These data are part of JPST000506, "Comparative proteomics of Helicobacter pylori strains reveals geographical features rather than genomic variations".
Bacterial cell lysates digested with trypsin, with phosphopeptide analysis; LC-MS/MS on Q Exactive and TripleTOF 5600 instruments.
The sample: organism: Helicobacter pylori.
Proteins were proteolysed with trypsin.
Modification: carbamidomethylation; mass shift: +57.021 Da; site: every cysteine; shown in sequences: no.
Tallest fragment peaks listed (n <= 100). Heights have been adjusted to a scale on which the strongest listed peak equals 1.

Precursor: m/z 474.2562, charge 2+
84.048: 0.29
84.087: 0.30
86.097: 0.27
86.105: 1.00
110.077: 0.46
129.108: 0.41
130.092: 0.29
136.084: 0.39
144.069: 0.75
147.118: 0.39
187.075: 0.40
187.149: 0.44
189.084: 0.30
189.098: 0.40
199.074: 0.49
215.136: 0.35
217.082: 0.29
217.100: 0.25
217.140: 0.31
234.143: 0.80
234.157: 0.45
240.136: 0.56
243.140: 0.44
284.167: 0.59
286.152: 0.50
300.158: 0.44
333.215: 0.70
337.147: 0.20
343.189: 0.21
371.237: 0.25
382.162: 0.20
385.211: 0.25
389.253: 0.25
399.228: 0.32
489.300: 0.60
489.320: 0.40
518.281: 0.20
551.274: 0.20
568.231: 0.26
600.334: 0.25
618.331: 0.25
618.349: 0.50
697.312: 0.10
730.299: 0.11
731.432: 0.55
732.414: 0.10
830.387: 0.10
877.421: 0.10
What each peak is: {"imm(L/I)": 86.10, "a2": 189.08, "b2-18": 199.07, "b2": 217.08, "y2": 234.14, "int LEG": 300.16, "y3": 333.22, "int EGVV": 385.21, "y5": 489.30, "y6-18": 600.33, "y6": 618.35, "y7": 731.43}
Best hit: DTLEGVVSK
Reliability: 0.99
Modified residues: none
Molecular formula: C40H70N10O16
Share of listed intensity explained: 31%
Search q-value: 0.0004
Measured neutral mass: 946.498 Da
Order not shown by the fragments: D1-T2, G5-V6, S8-K9